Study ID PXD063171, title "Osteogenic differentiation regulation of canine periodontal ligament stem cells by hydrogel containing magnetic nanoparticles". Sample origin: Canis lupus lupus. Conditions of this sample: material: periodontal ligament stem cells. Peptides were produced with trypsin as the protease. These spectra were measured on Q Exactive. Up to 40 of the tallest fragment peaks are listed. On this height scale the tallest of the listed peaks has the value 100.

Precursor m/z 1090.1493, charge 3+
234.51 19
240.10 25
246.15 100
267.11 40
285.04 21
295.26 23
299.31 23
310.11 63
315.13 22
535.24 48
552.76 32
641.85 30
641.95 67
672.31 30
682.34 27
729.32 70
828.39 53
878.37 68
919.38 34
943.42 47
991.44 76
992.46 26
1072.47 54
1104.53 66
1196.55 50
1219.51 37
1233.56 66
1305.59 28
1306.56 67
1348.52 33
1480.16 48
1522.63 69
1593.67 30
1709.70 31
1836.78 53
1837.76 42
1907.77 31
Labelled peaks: {"y2": 246.15, "y5": 535.24, "y6": 672.31, "y7": 729.32, "y8": 828.39, "y9": 943.42, "y10": 1072.47, "y11": 1219.51, "y12": 1306.56, "y14": 1522.63, "y15": 1593.67, "y18": 1836.78, "y19": 1907.77, "y29++": 1480.16, "b2": 310.11, "b8": 878.37, "b9": 991.44, "b10": 1104.53, "b10++": 552.76, "b11": 1233.56}
Ranked matches:
#1 (carb)-EHPGGEEVLLEQAGADASESFEDVGHSSDAR: 70%
Neutral mass: 3267.426 Da